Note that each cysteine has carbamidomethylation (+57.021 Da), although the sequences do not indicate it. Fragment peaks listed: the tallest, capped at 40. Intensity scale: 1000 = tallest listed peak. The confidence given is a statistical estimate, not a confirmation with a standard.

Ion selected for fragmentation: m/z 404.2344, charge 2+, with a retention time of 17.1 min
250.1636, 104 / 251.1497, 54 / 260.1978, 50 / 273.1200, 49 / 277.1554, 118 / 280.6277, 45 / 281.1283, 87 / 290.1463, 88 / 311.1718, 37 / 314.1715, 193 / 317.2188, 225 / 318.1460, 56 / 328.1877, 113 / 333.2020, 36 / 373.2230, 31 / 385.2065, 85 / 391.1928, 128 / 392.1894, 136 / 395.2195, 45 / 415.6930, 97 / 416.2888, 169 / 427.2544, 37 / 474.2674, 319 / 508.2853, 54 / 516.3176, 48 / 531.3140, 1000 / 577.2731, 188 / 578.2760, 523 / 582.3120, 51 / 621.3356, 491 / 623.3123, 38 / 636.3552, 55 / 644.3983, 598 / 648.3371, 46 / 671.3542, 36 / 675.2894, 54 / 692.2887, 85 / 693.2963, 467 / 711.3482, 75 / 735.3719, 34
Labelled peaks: y3 +VAK at 317.2188, y4 +V at 416.2888, y5 +D at 531.3140, y6 +L at 644.3983, b2 +YL at 277.1554, internal-DVV at 314.1715, internal-LDV at 328.1877, internal-DVVA at 385.2065, internal-LDVV at 427.2544
Best match: YLDVVAK, probability 98%
Molecular formula: C38H62N8O11; Share of listed intensity explained: 41%; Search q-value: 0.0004; Species: Myxococcus xanthus

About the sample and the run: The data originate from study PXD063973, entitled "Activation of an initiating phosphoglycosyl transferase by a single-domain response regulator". The sample originates from Myxococcus xanthus DK 1622. Cells grown exponentially in 1% CTT broth; whole-cell SLS lysis, trypsin digest and DIA, or biotin labelling, streptavidin pull-down and on-bead digest with DDA; nanoLC C18, Orbitrap Exploris 480, HCD. Experimental condition: strain: DK1622 background; material: cells. The peptides result from digestion with trypsin. The measurements used Orbitrap Exploris 480 as the mass spectrometer and HCD for fragmentation.